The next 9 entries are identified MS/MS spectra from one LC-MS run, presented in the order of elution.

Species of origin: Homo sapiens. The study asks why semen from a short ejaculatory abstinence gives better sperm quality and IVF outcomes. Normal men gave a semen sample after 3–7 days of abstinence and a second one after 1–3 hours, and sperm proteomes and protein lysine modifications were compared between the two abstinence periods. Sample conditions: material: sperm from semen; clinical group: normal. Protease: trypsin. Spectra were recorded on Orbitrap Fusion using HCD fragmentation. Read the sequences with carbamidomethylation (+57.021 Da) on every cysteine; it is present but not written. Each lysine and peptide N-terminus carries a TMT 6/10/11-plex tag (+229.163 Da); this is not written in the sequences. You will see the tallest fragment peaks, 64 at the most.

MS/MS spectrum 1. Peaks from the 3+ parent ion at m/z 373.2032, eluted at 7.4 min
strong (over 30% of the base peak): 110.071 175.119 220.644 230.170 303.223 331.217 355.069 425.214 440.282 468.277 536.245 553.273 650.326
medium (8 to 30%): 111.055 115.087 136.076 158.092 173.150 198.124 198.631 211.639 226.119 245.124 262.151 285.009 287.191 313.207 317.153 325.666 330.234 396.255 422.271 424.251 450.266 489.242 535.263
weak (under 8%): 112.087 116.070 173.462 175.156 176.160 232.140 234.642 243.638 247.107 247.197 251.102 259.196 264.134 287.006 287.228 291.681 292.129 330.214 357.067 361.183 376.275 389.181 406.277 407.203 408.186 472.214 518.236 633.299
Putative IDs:
* THPQYSR, probability 99%
Chemical formula: C46[13C]4H77N14[15N]O14
Theoretical neutral mass: 1116.5879 Da
Matched intensity: 68%
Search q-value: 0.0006
Measured neutral mass: 1116.588 Da
Explained peaks:
* 110.07 = immonium H
* 112.09 = immonium R-NH3
* 136.08 = immonium Y
* 158.09 = y1-NH3
* 175.12 = y1
* 198.12 = PQ-CO internal
* 226.12 = PQ internal
* 230.17 = intact tag
* 234.64 = b2++
* 245.12 = y2-NH3
* 251.10 = YS internal
* 262.15 = y2
* 264.13 = QY-CO internal
* 292.13 = QY internal
* 303.22 = a1
* 317.15 = y5-NH3++
* 325.67 = y5++
* 331.22 = b1
* 389.18 = PQY internal
* 407.20 = y3-H2O
* 408.19 = y3-NH3
* 425.21 = y3
* 440.28 = a2
* 450.27 = b2-H2O
* 468.28 = b2
* 535.26 = y4-H2O
* 536.25 = y4-NH3
* 553.27 = y4
* 633.30 = y5-NH3
* 650.33 = y5

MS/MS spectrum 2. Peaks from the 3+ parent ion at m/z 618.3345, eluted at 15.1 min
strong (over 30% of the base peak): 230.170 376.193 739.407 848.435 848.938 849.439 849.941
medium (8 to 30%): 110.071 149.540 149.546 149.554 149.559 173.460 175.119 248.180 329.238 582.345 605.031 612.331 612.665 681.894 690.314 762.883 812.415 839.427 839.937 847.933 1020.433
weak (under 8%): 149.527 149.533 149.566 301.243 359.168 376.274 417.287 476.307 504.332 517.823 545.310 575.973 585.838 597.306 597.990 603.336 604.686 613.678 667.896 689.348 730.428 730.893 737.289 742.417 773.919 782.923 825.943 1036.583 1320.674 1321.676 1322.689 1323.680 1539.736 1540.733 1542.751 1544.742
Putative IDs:
* VFKGGSEAQDSNR, probability 99%
Chemical formula: C73[13C]8H131N21[15N]2O26
Theoretical neutral mass: 1851.9845 Da
Matched intensity: 38%
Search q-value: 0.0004
Measured neutral mass: 1851.982 Da
Explained peaks:
* 175.12 = y1
* 230.17 = intact tag
* 301.24 = a1
* 329.24 = b1
* 359.17 = y3-NH3
* 376.19 = y3
* 417.29 = b3++
* 476.31 = b2
* 517.82 = b6++
* 582.35 = b7++
* 612.33 = parent-H2O+++
* 612.67 = parent-NH3+++
* 681.89 = b9++
* 689.35 = y11++
* 690.31 = y6
* 730.89 = b10-NH3++
* 739.41 = b10++
* 762.88 = y12++
* 773.92 = b11-H2O++
* 782.92 = b11++
* 839.94 = b12++
* 1020.43 = y10

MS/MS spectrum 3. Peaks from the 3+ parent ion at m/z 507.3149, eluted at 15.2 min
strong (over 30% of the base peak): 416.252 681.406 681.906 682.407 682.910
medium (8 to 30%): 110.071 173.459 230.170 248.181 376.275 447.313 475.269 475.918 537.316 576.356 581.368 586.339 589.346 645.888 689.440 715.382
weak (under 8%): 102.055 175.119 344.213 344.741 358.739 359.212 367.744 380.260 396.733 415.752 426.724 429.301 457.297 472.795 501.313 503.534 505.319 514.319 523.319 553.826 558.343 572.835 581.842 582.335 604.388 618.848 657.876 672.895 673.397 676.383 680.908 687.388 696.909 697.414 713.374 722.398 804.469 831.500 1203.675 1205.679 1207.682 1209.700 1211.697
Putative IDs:
* EKDIEAK, probability 85%
* EKDLEAK, probability 15%
I/L variants: identical fragment masses.
Chemical formula: C59[13C]12H121N12[15N]3O20
Theoretical neutral mass: 1518.9226 Da
Matched intensity: 27%
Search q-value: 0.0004
Measured neutral mass: 1518.923 Da
Explained peaks, assuming the first:
* 102.06 = immonium E
* 230.17 = intact tag
* 358.74 = b2++
* 359.21 = b1
* 376.28 = y1
* 416.25 = b3++
* 429.30 = y2-H2O
* 447.31 = y2
* 472.80 = b4++
* 501.31 = parent-H2O+++
* 537.32 = b5++
* 558.34 = y3-H2O
* 572.84 = b6++
* 576.36 = y3
* 581.37 = y6++
* 689.44 = y4
* 804.47 = y5
* 831.50 = b3

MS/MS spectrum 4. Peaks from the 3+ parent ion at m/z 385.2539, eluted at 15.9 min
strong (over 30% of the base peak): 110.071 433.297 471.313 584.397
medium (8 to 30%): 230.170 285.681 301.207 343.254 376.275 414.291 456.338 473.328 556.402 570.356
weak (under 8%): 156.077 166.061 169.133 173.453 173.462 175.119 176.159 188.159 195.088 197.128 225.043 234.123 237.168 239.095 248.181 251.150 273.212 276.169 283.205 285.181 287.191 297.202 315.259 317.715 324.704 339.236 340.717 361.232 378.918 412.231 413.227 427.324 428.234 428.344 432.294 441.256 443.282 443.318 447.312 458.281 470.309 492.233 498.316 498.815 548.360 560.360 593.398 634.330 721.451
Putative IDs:
* ALGLHGK, probability 99%
Chemical formula: C47[13C]8H94N12[15N]2O12
Theoretical neutral mass: 1152.7385 Da
Matched intensity: 75%
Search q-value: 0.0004
Measured neutral mass: 1152.740 Da
Explained peaks:
* 110.07 = immonium H
* 195.09 = HG internal
* 230.17 = intact tag
* 251.15 = LH internal
* 273.21 = a1
* 285.68 = y3++
* 301.21 = b1
* 361.23 = b5++
* 376.28 = y1
* 414.29 = b2
* 433.30 = y2
* 443.32 = a3
* 471.31 = b3
* 556.40 = a4
* 570.36 = y3
* 584.40 = b4
* 721.45 = b5

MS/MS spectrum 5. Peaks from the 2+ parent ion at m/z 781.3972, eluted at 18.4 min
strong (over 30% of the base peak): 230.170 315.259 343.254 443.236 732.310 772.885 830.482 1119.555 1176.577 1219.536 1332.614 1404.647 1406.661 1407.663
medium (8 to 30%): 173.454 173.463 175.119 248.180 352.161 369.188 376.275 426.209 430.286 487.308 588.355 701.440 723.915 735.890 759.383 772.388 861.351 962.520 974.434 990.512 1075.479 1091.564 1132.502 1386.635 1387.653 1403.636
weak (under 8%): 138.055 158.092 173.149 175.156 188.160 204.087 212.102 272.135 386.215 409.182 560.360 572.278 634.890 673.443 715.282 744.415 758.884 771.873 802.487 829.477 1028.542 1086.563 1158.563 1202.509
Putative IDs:
* LSGTIECEGPNR, probability 99%
Chemical formula: C61[13C]4H109N18[15N]O23S
Theoretical neutral mass: 1560.7769 Da
Matched intensity: 64%
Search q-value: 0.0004
Measured neutral mass: 1560.780 Da
Explained peaks:
* 158.09 = y1-NH3
* 175.12 = y1
* 212.10 = PN internal
* 230.17 = intact tag
* 272.14 = y2-NH3
* 315.26 = a1
* 343.25 = b1
* 369.19 = y3-NH3
* 386.22 = y3
* 426.21 = y4-NH3
* 430.29 = b2
* 443.24 = y4
* 487.31 = b3
* 560.36 = a4
* 572.28 = y5
* 588.36 = b4
* 673.44 = a5
* 701.44 = b5
* 715.28 = y6-NH3
* 732.31 = y6
* 772.39 = parent-H2O++
* 772.89 = parent-NH3++
* 802.49 = a6
* 830.48 = b6
* 861.35 = y7
* 962.52 = a7
* 974.43 = y8
* 990.51 = b7
* 1075.48 = y9
* 1091.56 = a8
* 1119.56 = b8
* 1132.50 = y10
* 1158.56 = b9-H2O
* 1176.58 = b9
* 1202.51 = y11-NH3
* 1219.54 = y11

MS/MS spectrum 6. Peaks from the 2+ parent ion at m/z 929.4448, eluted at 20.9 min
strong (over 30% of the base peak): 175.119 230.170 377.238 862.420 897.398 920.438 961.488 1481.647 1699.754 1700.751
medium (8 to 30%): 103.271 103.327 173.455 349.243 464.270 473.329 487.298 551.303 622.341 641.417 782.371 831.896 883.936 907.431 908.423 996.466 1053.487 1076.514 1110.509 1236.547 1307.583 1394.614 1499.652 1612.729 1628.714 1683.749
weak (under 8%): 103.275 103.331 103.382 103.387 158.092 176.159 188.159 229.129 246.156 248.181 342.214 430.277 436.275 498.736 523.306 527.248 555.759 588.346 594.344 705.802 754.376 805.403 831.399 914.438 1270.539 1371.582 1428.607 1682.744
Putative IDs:
* FSSACDVGGCTGALAR, probability 99%
Chemical formula: C73[13C]4H125N22[15N]O26S2
Theoretical neutral mass: 1856.8712 Da
Matched intensity: 71%
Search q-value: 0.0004
Measured neutral mass: 1856.875 Da
Explained peaks:
* 158.09 = y1-NH3
* 175.12 = y1
* 229.13 = y2-NH3
* 230.17 = intact tag
* 246.16 = y2
* 342.21 = y3-NH3
* 349.24 = a1
* 377.24 = b1
* 430.28 = y4
* 436.28 = a2
* 464.27 = b2
* 487.30 = y5
* 523.31 = a3
* 551.30 = b3
* 588.35 = y6
* 594.34 = a4
* 622.34 = b4
* 754.38 = a5
* 782.37 = b5
* 805.40 = y8
* 862.42 = y9
* 897.40 = b6
* 920.44 = parent-H2O++
* 961.49 = y10
* 996.47 = b7
* 1053.49 = b8
* 1076.51 = y11
* 1110.51 = b9
* 1236.55 = y12
* 1270.54 = b10
* 1307.58 = y13
* 1371.58 = b11
* 1394.61 = y14
* 1428.61 = b12
* 1481.65 = y15
* 1499.65 = b13
* 1612.73 = b14

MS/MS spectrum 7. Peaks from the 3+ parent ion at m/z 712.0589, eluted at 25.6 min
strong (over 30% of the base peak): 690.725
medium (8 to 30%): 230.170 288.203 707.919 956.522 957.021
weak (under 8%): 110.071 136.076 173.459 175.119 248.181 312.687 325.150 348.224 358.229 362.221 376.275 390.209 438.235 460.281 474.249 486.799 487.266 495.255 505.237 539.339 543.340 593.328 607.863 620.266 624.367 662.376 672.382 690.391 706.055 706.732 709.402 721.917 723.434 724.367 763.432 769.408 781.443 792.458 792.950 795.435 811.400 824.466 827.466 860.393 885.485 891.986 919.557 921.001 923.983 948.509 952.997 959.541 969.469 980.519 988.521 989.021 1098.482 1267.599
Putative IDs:
* AGEAGKLEEVM[Oxidation]QELR, probability 90%
Chemical formula: C85[13C]8H158N22[15N]2O30S
Theoretical neutral mass: 2133.1505 Da
Matched intensity: 46%
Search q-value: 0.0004
Measured neutral mass: 2133.155 Da
Explained peaks:
* 175.12 = y1
* 230.17 = intact tag
* 288.20 = y2
* 358.23 = b2
* 486.80 = b6++
* 543.34 = b7++
* 607.86 = b8++
* 672.38 = b9++
* 690.73 = parent-CH4SO+++
* 706.06 = parent-H2O+++
* 721.92 = b10++
* 795.44 = b11++
* 923.98 = b13++
* 980.52 = b14++

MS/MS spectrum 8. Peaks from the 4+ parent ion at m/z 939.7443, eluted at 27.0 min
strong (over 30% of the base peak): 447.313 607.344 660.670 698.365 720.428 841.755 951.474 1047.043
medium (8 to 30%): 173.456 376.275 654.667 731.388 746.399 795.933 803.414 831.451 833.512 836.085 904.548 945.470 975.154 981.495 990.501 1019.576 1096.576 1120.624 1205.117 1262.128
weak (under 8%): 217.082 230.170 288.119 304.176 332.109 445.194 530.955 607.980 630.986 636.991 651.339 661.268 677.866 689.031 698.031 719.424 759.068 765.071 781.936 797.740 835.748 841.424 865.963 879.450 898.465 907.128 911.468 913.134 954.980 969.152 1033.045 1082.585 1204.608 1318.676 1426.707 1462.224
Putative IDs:
* LKENNHCHVACSALVTDDLTDAIICAK, probability 99%
Chemical formula: C151[13C]12H270N41[15N]3O50S3
Theoretical neutral mass: 3754.9413 Da
Matched intensity: 85%
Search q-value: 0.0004
Measured neutral mass: 3754.948 Da
Explained peaks:
* 217.08 = TD internal
* 230.17 = intact tag
* 288.12 = TDA internal
* 304.18 = y3++
* 332.11 = TDD internal
* 376.28 = y1
* 445.19 = TDDL internal
* 447.31 = y2
* 530.96 = b9+++
* 607.34 = y3
* 607.98 = b11+++
* 636.99 = b12+++
* 660.67 = b13+++
* 677.87 = b7++
* 698.37 = b14+++
* 720.43 = y4
* 731.39 = b15+++
* 746.40 = b8++
* 765.07 = b16+++
* 795.93 = b9++
* 803.41 = b17+++
* 831.45 = b10++
* 833.51 = y5
* 841.76 = b18+++
* 879.45 = b19+++
* 904.55 = y6
* 911.47 = b11++
* 913.13 = b20+++
* 951.47 = b21+++
* 954.98 = b12++
* 975.15 = b22+++
* 981.50 = b13-H2O++
* 990.50 = b13++
* 1019.58 = y7
* 1047.04 = b14++
* 1096.58 = b15++
* 1120.62 = y8
* 1204.61 = b17++
* 1205.12 = b17++ iso1
* 1262.13 = b18++
* 1318.68 = b19++
* 1426.71 = b21++
* 1462.22 = b22++

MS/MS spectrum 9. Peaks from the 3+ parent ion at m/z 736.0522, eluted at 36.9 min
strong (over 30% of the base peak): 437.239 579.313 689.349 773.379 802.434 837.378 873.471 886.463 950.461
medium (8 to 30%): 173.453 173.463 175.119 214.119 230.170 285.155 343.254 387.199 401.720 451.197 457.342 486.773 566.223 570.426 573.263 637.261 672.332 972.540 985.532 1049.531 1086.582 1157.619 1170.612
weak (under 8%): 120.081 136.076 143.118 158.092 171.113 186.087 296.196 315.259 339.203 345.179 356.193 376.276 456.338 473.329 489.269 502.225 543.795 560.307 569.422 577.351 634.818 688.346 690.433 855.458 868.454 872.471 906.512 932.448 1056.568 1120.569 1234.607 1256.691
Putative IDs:
* QMAEIAVNAVLTVADM[Oxidation]ER, probability 99%
Chemical formula: C90[13C]4H161N24[15N]O31S2
Theoretical neutral mass: 2205.1336 Da
Matched intensity: 70%
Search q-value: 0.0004
Measured neutral mass: 2205.135 Da
Explained peaks:
* 143.12 = AV-CO internal
* 158.09 = y1-NH3
* 171.11 = AV internal
* 175.12 = y1
* 186.09 = NA internal
* 214.12 = VN internal
* 230.17 = intact tag
* 285.16 = AVN internal
* 356.19 = AVNA internal
* 387.20 = y3-CH4SO
* 451.20 = y3
* 489.27 = b2
* 502.23 = y4-CH4SO
* 560.31 = b3
* 566.22 = y4
* 573.26 = y5-CH4SO
* 637.26 = y5
* 672.33 = y6-CH4SO
* 689.35 = b4
* 773.38 = y7-CH4SO
* 802.43 = b5
* 837.38 = y7
* 855.46 = b6-H2O
* 873.47 = b6
* 886.46 = y8-CH4SO
* 932.45 = y8-H2O
* 950.46 = y8
* 972.54 = b7
* 985.53 = y9-CH4SO
* 1049.53 = y9
* 1056.57 = y10-CH4SO
* 1086.58 = b8
* 1120.57 = y10
* 1157.62 = b9
* 1170.61 = y11-CH4SO
* 1234.61 = y11
* 1256.69 = b10